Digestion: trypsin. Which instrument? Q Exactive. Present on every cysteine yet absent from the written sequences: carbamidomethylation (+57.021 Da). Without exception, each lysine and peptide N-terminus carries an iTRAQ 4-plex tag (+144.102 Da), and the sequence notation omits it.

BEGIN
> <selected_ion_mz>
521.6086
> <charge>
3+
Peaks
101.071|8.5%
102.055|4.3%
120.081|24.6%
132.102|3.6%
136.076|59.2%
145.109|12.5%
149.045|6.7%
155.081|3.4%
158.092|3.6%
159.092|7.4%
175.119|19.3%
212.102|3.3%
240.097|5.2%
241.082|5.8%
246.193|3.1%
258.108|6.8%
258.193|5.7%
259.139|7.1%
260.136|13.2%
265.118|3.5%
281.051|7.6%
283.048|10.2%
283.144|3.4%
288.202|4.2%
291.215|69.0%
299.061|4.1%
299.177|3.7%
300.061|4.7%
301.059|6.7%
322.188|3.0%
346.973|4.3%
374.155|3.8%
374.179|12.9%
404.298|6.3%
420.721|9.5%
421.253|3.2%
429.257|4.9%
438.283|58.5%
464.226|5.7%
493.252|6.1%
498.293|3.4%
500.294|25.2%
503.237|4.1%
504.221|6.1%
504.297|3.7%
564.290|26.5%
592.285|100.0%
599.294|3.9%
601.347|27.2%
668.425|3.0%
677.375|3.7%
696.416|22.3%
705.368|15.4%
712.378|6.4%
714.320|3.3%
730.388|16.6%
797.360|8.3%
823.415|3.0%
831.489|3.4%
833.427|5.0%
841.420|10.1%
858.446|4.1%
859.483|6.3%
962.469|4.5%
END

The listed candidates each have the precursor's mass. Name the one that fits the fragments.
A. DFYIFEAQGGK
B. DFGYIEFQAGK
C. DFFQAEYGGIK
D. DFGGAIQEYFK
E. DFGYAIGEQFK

D. The number of matched b and y ions is 2 for A, 3 for B, 3 for C, 11 for D and 4 for E.

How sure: very high, 99%
Peak identities: 101.071: imm(Q) | 102.055: imm(E) | 120.081: imm(F) | 136.076: imm(Y) | 145.109: whole tag | 240.097: internal-QE-H2O | 258.108: internal-QE | 260.136: b1 | 291.215: y1 | 420.721: y5-H2O++ | 421.253: y2-NH3 | 438.283: y2 | 464.226: b3 | 503.237: b4-H2O | 564.290: a5 | 592.285: b5 | 601.347: y3 | 677.375: a6 | 705.368: b6 | 712.378: y4-H2O | 730.388: y4 | 833.427: b7 | 841.420: y5-NH3 | 858.446: y5 | 962.469: b8